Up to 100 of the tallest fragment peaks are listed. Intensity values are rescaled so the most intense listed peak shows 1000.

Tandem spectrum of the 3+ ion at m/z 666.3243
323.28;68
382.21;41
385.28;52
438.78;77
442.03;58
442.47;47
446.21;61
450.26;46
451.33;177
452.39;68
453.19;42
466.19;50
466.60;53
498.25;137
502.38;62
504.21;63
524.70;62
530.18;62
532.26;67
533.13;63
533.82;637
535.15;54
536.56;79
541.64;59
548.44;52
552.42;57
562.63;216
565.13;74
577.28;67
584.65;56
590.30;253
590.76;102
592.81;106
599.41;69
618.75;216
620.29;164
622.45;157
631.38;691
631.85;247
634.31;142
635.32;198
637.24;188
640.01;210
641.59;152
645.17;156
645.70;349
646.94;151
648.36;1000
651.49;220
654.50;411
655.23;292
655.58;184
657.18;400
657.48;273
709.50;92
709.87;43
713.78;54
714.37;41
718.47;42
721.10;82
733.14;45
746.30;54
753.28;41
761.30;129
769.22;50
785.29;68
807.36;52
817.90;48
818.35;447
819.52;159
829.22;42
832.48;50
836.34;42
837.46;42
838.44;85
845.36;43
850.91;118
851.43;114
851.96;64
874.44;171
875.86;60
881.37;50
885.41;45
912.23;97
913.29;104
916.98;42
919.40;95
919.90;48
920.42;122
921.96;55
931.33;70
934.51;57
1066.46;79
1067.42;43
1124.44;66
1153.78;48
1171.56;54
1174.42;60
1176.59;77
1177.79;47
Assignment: [+304.2071]-EC[+57.0215]LC[+57.0215]AGALGGM[+15.9949]DPGIR
Assignment confidence: 90%
Elemental formula: C75[13C]7H138N22[15N]2O27S3; Precursor error: +0.5 ppm; From protein: Purine nucleoside phosphorylase (KY5_3389, A0A291QA84); Residues: 266-281
Marked peaks: {"533.82": "b7(2+)", "590.30": "b8(2+)", "618.75": "b9(2+)", "645.70": "y13(2+)", "721.10": "b11(2+)", "761.30": "y7", "818.35": "y8", "819.52": "y8 iso1", "912.23": "b15(2+)", "920.42": "b5-H2O", "931.33": "y9", "1066.46": "b7", "1067.42": "b7 iso1"}

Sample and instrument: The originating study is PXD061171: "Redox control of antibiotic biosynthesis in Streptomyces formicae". The analysed material came from Streptomyces formicae. Recorded for this sample: material: whole-cell biomass; medium: SFM agar; time: 5 days growth. Protein cleavage by trypsin. Acquisition details: instrument Orbitrap Eclipse, fragmentation CID. Fragment masses are of low resolution, good to about 0.5 m/z.